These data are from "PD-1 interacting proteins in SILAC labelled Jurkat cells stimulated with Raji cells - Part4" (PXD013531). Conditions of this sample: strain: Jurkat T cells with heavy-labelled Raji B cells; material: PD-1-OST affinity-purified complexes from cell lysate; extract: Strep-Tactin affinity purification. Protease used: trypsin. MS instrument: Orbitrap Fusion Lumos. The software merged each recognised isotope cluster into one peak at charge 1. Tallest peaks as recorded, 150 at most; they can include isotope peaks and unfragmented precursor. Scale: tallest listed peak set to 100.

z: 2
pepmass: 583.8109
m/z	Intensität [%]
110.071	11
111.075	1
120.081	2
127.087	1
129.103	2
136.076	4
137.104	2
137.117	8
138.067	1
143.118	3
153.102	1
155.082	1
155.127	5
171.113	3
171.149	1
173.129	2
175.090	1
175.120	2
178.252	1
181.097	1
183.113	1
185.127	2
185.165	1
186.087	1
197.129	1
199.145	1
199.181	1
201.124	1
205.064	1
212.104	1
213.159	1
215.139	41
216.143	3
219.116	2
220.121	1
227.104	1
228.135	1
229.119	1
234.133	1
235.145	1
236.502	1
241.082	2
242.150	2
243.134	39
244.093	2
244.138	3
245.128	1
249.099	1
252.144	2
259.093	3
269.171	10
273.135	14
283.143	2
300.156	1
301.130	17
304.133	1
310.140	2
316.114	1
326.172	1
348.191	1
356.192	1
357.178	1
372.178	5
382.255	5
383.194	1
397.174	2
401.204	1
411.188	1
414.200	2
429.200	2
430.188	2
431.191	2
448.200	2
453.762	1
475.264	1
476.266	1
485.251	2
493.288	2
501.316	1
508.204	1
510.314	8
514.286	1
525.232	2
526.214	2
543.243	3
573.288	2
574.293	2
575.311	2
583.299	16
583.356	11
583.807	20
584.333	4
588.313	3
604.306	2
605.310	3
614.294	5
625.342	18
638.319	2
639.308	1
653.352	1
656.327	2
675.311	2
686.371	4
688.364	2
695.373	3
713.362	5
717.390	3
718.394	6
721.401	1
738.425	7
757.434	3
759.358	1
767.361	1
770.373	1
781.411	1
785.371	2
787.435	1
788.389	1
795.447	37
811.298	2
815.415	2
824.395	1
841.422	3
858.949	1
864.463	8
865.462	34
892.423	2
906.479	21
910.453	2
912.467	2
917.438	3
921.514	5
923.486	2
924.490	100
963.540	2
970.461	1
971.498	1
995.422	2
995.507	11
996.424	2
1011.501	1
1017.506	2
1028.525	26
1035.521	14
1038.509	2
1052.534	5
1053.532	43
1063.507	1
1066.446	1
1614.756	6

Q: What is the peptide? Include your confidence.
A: IEEGLDQINK(+8) - 0.99

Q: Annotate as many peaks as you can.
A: y1-H2O (137.117) | int. GL-CO (143.118) | y1 (155.127) | int. GL (171.113) | int. LD-CO (201.124) | a2 (215.139) | a2 13C (216.143) | int. IN (228.135) | int. LD (229.119) | int. EE-H2O (241.082) | int. QI (242.150) | b2 (243.134) | int. DQ (244.093) | b2 13C (244.138) | y2-NH3 (252.144) | int. EE (259.093) | y2 (269.171) | int. EGL (300.156) | int. EEG (316.114) | int. QIN (356.192) | int. LDQ (357.178) | b3 (372.178) | y3 (382.255) | a4 (401.204) | b4-H2O (411.188) | int. GLDQ (414.200) | b4 (429.200) | y4-NH3 (493.288) | y4 (510.314) | y5 (625.342) | y6-NH3 (721.401) | y6 (738.425) | b7-H2O (767.361) | b7 (785.371) | y7 (795.447) | y8-H2O (906.479) | y8 (924.490) | y9-H2O (1035.521) | y9 (1053.532)

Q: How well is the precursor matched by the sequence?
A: Calculation gives m/z 583.8108, hence an error of +0.2 ppm.

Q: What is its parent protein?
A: Synaptosomal-associated protein 23 (SNAP23, O00161), residues 55 to 64.